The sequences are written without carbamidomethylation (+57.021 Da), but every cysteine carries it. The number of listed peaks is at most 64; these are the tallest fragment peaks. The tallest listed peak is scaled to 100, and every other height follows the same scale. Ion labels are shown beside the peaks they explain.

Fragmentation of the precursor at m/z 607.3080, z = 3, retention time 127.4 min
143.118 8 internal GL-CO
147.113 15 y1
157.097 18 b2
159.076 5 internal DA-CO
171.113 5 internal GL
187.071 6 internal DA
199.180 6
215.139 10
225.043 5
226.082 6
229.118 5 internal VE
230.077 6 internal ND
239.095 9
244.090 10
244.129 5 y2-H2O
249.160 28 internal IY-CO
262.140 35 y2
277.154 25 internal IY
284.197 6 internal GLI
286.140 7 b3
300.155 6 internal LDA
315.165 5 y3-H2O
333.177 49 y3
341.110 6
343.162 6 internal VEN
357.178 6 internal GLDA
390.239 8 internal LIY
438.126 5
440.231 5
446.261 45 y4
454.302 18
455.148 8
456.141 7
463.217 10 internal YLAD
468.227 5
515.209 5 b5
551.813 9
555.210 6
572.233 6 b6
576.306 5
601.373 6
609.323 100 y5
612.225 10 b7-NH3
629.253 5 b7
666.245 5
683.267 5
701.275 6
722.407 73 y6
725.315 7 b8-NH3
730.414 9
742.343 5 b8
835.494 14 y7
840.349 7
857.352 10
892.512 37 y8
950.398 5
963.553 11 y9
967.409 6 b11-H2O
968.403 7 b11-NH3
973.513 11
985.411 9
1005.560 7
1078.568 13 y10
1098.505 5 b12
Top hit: GVENDGGLDAGLIYLADK
Est. probability: 99%
Modifications: none; Chemical formula: C79H126N20O29; Calculated monoisotopic mass: 1818.9000 Da; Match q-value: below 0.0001; Protein: Uncharacterized protein (Bd2212, Q6ML11); Protein's organism: Bdellovibrio bacteriovorus; Observed mass: 1818.902 Da; Order not fixed by the main ion series: G1-V2, N4-D5

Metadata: The sample: organism: Bdellovibrio bacteriovorus; material: cells; extract: whole cell extract; method: Q Exactive, HCD, 120 min gradient. Protease used: trypsin. The technique used to fragment the peptides was HCD.